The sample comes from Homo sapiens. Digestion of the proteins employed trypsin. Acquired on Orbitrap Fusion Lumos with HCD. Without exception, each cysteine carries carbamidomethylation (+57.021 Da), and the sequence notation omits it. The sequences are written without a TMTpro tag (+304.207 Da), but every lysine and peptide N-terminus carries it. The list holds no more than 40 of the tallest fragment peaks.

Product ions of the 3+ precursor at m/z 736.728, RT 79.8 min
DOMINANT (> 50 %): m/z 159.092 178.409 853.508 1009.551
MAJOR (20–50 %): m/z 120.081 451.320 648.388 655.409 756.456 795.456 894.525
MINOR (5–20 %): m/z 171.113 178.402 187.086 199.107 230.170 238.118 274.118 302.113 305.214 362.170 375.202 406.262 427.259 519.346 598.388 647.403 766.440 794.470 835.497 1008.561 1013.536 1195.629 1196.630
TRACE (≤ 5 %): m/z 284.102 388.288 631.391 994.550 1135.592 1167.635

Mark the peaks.
451.320 y_1, 598.388 y_2, 655.409 y_3, 756.456 y_4, 853.508 y_5, 427.259 y_5++, 1013.536 y_6, 406.262 b_1, 519.346 b_2, 648.388 b_3, 795.456 b_4, 894.525 b_5, 1009.551 b_6, 1195.629 b_7, 835.497 y_5-H2O, 1167.635 a_7, 171.113 internal-PT-CO, 199.107 internal-PT, 274.118 internal-DW-CO, 302.113 internal-DW, 362.170 internal-FVD, 120.081 immonium F, 159.092 immonium W, 305.214 cleaved tag, 1196.630 b_7 M+1

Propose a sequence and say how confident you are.
TIQ[Deamidated]FVDWCPTGFK (0.99)

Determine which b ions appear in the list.
b1, b2, b3, b4, b5, b6 and b7.